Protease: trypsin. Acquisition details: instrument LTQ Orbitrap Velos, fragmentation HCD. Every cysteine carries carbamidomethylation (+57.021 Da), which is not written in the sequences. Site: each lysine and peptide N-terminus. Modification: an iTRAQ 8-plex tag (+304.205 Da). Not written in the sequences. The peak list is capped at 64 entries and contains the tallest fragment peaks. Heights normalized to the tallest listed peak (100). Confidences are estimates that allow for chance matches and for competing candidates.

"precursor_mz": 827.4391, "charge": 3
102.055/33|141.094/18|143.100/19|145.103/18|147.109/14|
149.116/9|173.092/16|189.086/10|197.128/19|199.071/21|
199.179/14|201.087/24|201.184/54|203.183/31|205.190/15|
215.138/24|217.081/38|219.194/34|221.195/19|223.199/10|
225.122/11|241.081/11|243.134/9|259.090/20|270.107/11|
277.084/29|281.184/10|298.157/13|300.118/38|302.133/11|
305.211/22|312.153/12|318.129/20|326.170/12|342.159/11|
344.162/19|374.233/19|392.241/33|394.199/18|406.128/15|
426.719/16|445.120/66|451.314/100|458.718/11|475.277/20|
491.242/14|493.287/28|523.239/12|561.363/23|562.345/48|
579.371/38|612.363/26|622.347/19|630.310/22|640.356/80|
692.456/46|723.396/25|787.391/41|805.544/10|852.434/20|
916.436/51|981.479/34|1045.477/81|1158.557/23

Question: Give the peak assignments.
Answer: 451.314 -> y1 +K, 579.371 -> y2 +Q, 692.456 -> y3 +I, 805.544 -> y4 +I, 392.241 -> b1 +S, 493.287 -> b2 +T, 640.356 -> b3 +F, 787.391 -> b4 +M[Oxidation], 916.436 -> b5 +E, 1045.477 -> b6 +E, 1158.557 -> b7 +L, 561.363 -> y2-H2O, 562.345 -> y2-NH3, 475.277 -> b2-H2O, 622.347 -> b3-H2O, 723.396 -> b4-CH4SO, 852.434 -> b5-CH4SO, 981.479 -> b6-CH4SO, 612.363 -> a3, 300.118 -> internal TDT-H2O, 302.133 -> internal TAE, 318.129 -> internal TDT, 406.128 -> internal M[Oxidation]EE, 102.055 -> imm E, 305.211 -> intact tag

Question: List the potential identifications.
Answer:
#1 STFM[Oxidation]EELTDTAEIIQK - firm

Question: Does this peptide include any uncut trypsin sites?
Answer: No site was missed.

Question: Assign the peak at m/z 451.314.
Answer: The peak at m/z 451.314 is the ion y1, which here means the last residue (K), charge 1+.

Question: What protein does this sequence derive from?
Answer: DNA mismatch repair protein (Msh3, A0ABK0LER1, Rattus norvegicus), residues 908 to 923.